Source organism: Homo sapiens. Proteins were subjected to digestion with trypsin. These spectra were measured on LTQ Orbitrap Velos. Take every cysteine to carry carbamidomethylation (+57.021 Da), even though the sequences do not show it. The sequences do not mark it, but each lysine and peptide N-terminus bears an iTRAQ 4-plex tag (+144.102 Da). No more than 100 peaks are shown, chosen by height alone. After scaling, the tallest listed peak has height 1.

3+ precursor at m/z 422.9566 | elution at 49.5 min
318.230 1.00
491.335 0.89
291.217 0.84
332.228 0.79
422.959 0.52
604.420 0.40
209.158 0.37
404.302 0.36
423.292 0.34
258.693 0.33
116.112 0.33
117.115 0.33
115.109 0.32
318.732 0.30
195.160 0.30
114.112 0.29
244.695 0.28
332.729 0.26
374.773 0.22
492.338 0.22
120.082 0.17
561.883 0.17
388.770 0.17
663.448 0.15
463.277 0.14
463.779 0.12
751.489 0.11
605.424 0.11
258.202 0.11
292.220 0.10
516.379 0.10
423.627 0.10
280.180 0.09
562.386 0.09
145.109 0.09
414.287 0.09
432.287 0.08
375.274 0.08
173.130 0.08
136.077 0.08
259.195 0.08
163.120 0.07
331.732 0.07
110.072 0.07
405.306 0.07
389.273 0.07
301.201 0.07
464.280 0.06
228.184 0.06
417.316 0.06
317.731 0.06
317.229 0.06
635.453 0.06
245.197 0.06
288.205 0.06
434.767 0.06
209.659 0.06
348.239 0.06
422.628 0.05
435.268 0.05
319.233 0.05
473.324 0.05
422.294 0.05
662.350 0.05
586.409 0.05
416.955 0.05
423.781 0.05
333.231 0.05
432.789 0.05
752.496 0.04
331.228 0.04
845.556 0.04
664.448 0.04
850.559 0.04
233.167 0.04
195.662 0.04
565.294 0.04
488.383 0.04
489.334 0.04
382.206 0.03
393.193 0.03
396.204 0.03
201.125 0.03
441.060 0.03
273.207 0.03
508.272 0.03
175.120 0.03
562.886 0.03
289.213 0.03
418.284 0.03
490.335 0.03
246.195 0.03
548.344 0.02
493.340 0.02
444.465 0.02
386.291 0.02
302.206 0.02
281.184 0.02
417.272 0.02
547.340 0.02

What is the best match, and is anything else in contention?
KVFLSIK
Reliability: high, 99%

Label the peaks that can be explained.
- 291.217: y_1
- 404.302: y_2
- 491.335: y_3
- 604.420: y_4
- 751.489: y_5
- 850.559: y_6
- 209.158: b_1^2
- 516.379: b_2
- 258.693: b_2^2
- 663.448: b_3
- 332.228: b_3^2
- 388.770: b_4^2
- 432.287: b_5^2
- 273.207: y_1-H2O
- 386.291: y_2-H2O
- 473.324: y_3-H2O
- 586.409: y_4-H2O
- 845.556: b_5-H2O
- 488.383: a_2
- 635.453: a_3
- 416.955: precursor-H2O^3
- 422.959: precursor^3
- 173.130: internal-LS-CO
- 201.125: internal-LS
- 120.082: imm(F)
- 145.109: intact tag
- 114.112: reporter ion
- 115.109: reporter ion
- 116.112: reporter ion
- 117.115: reporter ion
- 209.659: b_1^2+i
- 259.195: b_2^2+i
- 292.220: y_1+i
- 332.729: b_3^2+i
- 333.231: b_3^2+2i
- 389.273: b_4^2+i
- 405.306: y_2+i
- 423.292: precursor^3+i
- 423.627: precursor^3+2i
- 432.789: b_5^2+i
- 492.338: y_3+i
- 493.340: y_3+2i
- 605.424: y_4+i
- 664.448: b_3+i
- 752.496: y_5+i

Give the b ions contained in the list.
b1, b2, b3, b4 and b5.

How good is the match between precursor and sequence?
theoretical_mz=422.9552; error=+3.4 ppm.

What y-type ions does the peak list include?
y1, y2, y3, y4, y5 and y6.

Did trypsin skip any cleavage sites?
Missed cleavages: 1; C-terminal to K1.